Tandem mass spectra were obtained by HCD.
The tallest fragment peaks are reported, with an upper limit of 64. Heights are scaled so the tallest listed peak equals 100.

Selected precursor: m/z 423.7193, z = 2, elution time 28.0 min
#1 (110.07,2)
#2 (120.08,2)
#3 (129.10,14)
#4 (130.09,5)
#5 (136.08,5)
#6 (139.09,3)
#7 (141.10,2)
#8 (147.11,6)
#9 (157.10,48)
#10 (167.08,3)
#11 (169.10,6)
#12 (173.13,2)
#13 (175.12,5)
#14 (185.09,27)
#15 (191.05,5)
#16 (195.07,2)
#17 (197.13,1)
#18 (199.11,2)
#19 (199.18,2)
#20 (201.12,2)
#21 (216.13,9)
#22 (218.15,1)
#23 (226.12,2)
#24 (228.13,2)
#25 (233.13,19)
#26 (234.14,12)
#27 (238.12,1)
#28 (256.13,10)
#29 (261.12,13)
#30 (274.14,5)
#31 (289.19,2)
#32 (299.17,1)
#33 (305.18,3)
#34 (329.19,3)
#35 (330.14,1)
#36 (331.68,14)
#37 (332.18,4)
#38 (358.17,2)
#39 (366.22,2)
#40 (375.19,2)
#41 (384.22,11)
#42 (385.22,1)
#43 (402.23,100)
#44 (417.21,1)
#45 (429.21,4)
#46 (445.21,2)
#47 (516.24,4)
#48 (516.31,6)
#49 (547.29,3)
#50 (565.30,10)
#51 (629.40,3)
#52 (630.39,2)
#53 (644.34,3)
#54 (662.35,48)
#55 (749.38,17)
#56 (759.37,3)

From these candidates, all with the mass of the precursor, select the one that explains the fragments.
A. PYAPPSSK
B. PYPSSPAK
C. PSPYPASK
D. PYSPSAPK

C, peptide PSPYPASK.

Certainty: almost certain
Explained peaks:
- y(1)-H2O, 129.10
- y(1)-NH3, 130.09
- imm(Y), 136.08
- PA-CO internal, 141.10
- y(1), 147.11
- a(2), 157.10
- b(2)-H2O, 167.08
- PA internal, 169.10
- b(2), 185.09
- y(2)-H2O, 216.13
- PY-CO internal, 233.13
- y(2), 234.14
- PAS-H2O internal, 238.12
- PAS internal, 256.13
- PY internal, 261.12
- y(3), 305.18
- y(6)²⁺, 331.68
- PYP internal, 358.17
- y(7)²⁺, 375.19
- y(4)-H2O, 384.22
- y(4), 402.23
- a(4), 417.21
- PYPA internal, 429.21
- b(4), 445.21
- PYPAS internal, 516.24
- y(5)-H2O, 547.29
- y(5), 565.30
- y(6)-H2O, 644.34
- y(6), 662.35
- y(7), 749.38